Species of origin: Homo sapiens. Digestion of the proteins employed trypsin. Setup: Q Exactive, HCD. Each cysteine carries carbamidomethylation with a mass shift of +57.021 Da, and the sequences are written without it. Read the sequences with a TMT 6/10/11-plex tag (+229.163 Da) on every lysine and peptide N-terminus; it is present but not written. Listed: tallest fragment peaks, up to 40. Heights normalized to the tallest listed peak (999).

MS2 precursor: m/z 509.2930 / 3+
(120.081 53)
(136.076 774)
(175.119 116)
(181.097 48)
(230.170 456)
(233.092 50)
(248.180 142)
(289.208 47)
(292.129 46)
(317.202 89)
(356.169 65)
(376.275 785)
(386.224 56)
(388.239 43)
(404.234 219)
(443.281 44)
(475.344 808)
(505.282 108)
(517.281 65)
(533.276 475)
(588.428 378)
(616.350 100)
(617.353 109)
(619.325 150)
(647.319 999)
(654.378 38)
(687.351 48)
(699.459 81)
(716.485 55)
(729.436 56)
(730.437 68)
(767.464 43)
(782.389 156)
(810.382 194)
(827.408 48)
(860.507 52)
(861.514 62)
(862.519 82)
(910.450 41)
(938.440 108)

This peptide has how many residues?
Number of residues: 9.

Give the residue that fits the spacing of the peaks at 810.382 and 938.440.
The residue mass of glutamine (Q) is 128.059, which matches the gap of 128.058.

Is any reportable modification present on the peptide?
No reportable modification.

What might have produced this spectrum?
SSENYQIVK (confidence 0.99)

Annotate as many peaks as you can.
  136.076 Y immonium
  230.170 tag ion
  289.208 a(1)
  292.129 internal-YQ
  317.202 b(1)
  376.275 y(1)
  386.224 b(2)-H2O
  404.234 b(2)
  475.344 y(2)
  505.282 a(3)
  533.276 b(3)
  588.428 y(3)
  619.325 a(4)
  647.319 b(4)
  699.459 y(4)-NH3
  716.485 y(4)
  782.389 a(5)
  810.382 b(5)
  862.519 y(5)-NH3
  910.450 a(6)
  938.440 b(6)

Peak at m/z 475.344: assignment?
At m/z 475.344 the ion is y(2), which denotes the last 2 residues (VK), charge 1+.

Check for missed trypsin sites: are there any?
No missed cleavages.

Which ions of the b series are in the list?
b1, b2, b3, b4, b5 and b6.